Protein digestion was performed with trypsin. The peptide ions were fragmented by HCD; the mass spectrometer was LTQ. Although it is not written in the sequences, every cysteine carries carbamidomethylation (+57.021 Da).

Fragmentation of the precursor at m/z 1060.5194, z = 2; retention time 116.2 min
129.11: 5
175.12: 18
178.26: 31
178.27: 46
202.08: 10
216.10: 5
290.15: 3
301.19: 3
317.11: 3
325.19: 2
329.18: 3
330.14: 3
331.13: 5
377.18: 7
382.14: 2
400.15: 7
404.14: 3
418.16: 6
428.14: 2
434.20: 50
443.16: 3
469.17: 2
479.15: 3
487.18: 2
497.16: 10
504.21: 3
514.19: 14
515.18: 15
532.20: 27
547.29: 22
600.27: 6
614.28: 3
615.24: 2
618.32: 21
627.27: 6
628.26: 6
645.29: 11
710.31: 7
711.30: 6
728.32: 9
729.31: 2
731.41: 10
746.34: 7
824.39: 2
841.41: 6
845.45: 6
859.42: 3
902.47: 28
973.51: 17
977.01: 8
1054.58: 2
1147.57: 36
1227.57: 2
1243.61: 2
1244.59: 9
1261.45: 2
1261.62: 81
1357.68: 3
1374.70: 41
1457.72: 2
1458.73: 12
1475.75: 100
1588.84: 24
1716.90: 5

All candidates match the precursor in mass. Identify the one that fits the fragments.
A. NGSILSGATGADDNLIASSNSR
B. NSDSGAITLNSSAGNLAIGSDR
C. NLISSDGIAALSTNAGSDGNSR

B, NSDSGAITLNSSAGNLAIGSDR. A count of matched b and y ions gives 1 for A, 23 for B and 2 for C.

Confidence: 0.99
Peak annotations: 175.12 y(1); 202.08 b(2); 216.10 int SGA; 290.15 y(2); 317.11 b(3); 329.18 int TLN; 330.14 int SAGN; 331.13 int DSGA; 377.18 y(3); 404.14 b(4); 434.20 y(4); 443.16 b(5)-H2O; 504.21 a(6); 514.19 b(6)-H2O; 515.18 b(6)-NH3; 532.20 b(6); 547.29 y(5); 618.32 y(6); 627.27 b(7)-H2O; 628.26 b(7)-NH3; 645.29 b(7); 728.32 b(8)-H2O; 729.31 b(8)-NH3; 731.41 y(7); 746.34 b(8); 841.41 b(9)-H2O; 845.45 y(8); 859.42 b(9); 902.47 y(9); 973.51 y(10); 1147.57 y(12); 1243.61 y(13)-H2O; 1244.59 y(13)-NH3; 1261.62 y(13); 1357.68 y(14)-NH3; 1374.70 y(14); 1458.73 y(15)-NH3; 1475.75 y(15); 1588.84 y(16); 1716.90 y(18)